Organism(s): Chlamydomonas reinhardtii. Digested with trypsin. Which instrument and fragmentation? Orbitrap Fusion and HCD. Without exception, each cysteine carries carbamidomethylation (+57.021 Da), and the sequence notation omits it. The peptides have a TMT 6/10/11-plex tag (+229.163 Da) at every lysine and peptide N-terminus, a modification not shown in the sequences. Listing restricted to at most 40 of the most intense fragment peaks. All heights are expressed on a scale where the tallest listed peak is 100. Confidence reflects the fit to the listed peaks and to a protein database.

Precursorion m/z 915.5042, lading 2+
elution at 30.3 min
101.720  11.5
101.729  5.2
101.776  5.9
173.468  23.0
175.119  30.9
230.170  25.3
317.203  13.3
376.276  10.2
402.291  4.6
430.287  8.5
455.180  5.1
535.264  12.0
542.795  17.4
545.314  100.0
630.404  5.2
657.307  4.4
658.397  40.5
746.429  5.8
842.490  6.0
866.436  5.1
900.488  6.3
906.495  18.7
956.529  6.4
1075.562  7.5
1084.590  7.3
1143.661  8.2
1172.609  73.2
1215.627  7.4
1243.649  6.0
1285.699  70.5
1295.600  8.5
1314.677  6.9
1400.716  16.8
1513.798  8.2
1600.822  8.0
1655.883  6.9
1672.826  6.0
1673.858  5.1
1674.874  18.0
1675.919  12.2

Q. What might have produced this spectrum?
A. SLDLPSNQMVLLDR 99%

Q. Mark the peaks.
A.
| m/z | ion |
|---|---|
| 175.12 | y(1) |
| 746.43 | y(6) |
| 1075.56 | y(9) |
| 1172.61 | y(10) |
| 1285.70 | y(11) |
| 1400.72 | y(12) |
| 1513.80 | y(13) |
| 317.20 | b(1) |
| 430.29 | b(2) |
| 545.31 | b(3) |
| 658.40 | b(4) |
| 842.49 | b(6) |
| 956.53 | b(7) |
| 1084.59 | b(8) |
| 1215.63 | b(9) |
| 1314.68 | b(10) |
| 1655.88 | b(13) |
| 402.29 | a(2) |
| 630.40 | a(4) |
| 906.50 | precursor-H2O++ |
| 657.31 | internal PSNQMV |
| 230.17 | cleaved tag |